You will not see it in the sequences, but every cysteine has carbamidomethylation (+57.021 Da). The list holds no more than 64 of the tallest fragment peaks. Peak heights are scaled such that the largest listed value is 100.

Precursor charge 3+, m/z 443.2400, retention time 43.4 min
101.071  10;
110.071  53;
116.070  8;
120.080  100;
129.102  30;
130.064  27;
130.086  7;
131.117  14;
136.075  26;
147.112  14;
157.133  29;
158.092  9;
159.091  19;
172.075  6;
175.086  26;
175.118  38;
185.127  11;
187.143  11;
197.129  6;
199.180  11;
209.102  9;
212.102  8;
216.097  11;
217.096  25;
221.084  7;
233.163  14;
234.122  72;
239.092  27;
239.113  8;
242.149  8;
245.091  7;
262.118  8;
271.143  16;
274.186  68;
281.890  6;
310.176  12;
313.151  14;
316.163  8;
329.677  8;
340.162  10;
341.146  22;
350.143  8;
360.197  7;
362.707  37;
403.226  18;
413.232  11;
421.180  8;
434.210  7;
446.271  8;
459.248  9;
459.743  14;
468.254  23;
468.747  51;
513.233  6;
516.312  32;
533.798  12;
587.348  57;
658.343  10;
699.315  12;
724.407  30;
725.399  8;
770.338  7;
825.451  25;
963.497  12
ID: NFIQTHALEVR (high)
Mods: none | Chemical formula: C59H94N18O17 | Calculated mass: 1326.7044 Da | Protein: DNA gyrase subunit B (gyrB, A0A0K2G792) | Position in protein: 808-818 | Taxon: Nitrospira moscoviensis
What each peak is:
mz,ion
175.118,y1
274.186,y2
403.226,y3
516.312,y4
587.348,y5
724.407,y6
362.707,y6²⁺
825.451,y7
413.232,y7²⁺
533.798,y9²⁺
262.118,b2
158.092,y1-NH3
468.254,y8-H2O²⁺
468.747,y8-NH3²⁺
245.091,b2-NH3
234.122,a2
157.133,internal AL-CO
185.127,internal AL
209.102,internal HA
239.113,internal TH
242.149,internal IQ
101.071,imm(Q)
110.071,imm(H)
120.080,imm(F)

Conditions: The sample derives from Nitrospira moscoviensis. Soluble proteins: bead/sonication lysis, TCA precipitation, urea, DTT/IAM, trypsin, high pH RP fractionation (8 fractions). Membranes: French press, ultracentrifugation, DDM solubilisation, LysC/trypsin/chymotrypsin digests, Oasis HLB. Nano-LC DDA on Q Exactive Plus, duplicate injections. Experimental condition: run type: fraction series; strain: M-1; genome: NZ_CP011801.1; material: cells; medium: NOB mineral salts medium with nitrite; setting: membrane bioreactor, steady state; extract: soluble protein fraction, high pH reversed-phase fractionated; fraction: high pH fraction 5. Proteins were cut into peptides with trypsin.